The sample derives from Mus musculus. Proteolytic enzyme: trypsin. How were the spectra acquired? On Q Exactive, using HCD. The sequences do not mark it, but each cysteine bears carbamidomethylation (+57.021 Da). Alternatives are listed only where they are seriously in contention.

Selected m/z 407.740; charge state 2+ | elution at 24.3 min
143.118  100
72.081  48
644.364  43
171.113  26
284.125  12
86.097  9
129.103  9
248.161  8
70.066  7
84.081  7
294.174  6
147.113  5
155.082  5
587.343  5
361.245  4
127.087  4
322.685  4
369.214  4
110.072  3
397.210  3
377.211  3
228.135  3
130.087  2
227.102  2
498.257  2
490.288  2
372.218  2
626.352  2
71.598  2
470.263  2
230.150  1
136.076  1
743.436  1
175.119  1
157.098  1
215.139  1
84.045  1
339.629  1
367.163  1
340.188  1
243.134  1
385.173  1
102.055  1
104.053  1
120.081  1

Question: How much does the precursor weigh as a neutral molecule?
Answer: 813.465 Da. Working: subtract the proton mass 1.00728 from the m/z, then multiply by 2.

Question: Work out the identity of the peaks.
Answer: y1 +K = 147.11, y2 +T = 248.16, y3 +I = 361.25, y4 +E = 490.29, y5 +P = 587.34, y5²⁺ = 294.17, y6 +G = 644.36, y6²⁺ = 322.69, y7 +V = 743.44, y7²⁺ = 372.22, b2 +AV = 171.11, b3 +G = 228.14, y1-H2O = 129.10, y1-NH3 = 130.09, y2-H2O = 230.15, y6-H2O = 626.35, a2 = 143.12, GP-CO internal = 127.09, GP internal = 155.08, VG internal = 157.10, IT internal = 215.14, PE internal = 227.10, EI internal = 243.13, GPE internal = 284.13, PEI internal = 340.19, GPEI internal = 397.21, P immonium = 70.07, V immonium = 72.08, E-H2O immonium = 84.05, K-NH3 immonium = 84.08, L/I immonium = 86.10, E immonium = 102.06

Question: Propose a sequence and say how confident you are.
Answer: {"AVGPEITK": 0.99}

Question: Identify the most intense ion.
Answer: The identity of the m/z 143.118 peak is a2: the first 2 residues (AV), charge 1+, minus CO.